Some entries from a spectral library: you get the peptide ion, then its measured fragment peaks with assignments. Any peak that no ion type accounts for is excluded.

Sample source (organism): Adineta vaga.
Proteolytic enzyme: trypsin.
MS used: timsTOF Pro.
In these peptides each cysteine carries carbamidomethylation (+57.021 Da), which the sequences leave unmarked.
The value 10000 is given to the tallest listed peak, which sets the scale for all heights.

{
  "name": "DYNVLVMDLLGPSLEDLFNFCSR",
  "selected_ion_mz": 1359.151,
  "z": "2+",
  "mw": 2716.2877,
  "masses": [262.151, 377.185, 393.142, 422.181, 464.211, 492.209, 569.250, 588.267, 605.294, 683.292, 687.336, 704.362, 818.375, 830.361, 835.404, 943.445, 950.428, 1057.008, 1058.476, 1063.513, 1113.552, 1158.593, 1159.562, 1176.598, 1187.513, 1215.605, 1233.620, 1484.688, 1541.704],
  "heights": [759, 371, 2152, 2650, 589, 3301, 3126, 1300, 3787, 4922, 1621, 9378, 1660, 2884, 3833, 550, 4374, 486, 2440, 10000, 597, 511, 1247, 9873, 1876, 494, 7348, 3025, 5435],
  "label": ["y2", "internal YNV", "b3", "y3", "a4", "b4", "y4", "b5-NH3", "b5", "y5", "b6-NH3", "b6", "b7-NH3", "y6", "b7", "y7", "b8", "y18(2+)", "y8", "b9", "y19(2+)", "b10-H2O", "b10-NH3", "b10", "y9", "b11-H2O", "b11", "y12", "y13"]
}
Assignment confidence: confident

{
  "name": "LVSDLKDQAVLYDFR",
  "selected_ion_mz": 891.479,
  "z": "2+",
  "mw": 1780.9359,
  "masses": [322.189, 415.220, 500.307, 528.306, 600.280, 656.397, 713.362, 771.427, 812.438, 834.941, 899.490, 1011.530, 1126.554, 1254.655, 1367.738, 1569.798, 1668.861, 1781.948],
  "heights": [199, 299, 172, 219, 354, 228, 425, 265, 157, 166, 116, 325, 585, 433, 525, 826, 289, 10000],
  "label": ["y2", "b4", "a5", "b5", "y4", "b6", "y5", "b7", "y6", "y14(2+)", "b8", "y8", "y9", "y10", "y11", "y13", "y14", "precursor"]
}
Assignment confidence: confident